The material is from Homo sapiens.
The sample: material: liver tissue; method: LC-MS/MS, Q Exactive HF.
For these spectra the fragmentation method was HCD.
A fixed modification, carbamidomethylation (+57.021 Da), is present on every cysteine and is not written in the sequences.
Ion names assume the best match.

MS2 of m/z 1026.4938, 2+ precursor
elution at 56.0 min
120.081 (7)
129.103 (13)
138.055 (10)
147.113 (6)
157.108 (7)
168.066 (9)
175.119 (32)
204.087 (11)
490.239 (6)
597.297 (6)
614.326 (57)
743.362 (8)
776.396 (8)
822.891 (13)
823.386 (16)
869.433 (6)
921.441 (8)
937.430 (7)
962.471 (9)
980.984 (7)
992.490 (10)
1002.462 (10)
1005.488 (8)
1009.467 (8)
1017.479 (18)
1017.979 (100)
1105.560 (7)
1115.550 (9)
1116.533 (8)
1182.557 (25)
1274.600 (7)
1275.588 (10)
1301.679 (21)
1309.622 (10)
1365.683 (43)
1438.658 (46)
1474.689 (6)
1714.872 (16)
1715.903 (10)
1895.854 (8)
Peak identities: 1017.979 [precursor-NH3^2+], 614.326 [b6], 1438.658 [y12], 175.119 [y1], 1017.479 [precursor-H2O^2+], 1309.622 [y11], 1002.462 [b9], 1275.588 [b11], 1115.550 [b10], 743.362 [b7], 1895.854 [y17], 120.081 [immonium F], 937.430 [y8], 157.108 [y1-H2O], 597.297 [b6-NH3], 490.239 [y4-NH3], 1474.689 [b13]
Ranked matches:
#1 RGVSVDECVLCAQAFGQR (highly likely, 90%)
Modified residues: only the fixed ones
Monoisotopic mass: 2050.9677 Da
Cleavages seen: 8 of 17
From protein: Formimidoyltransferase-cyclodeaminase (FTCD, O95954)
Protein's organism: Homo sapiens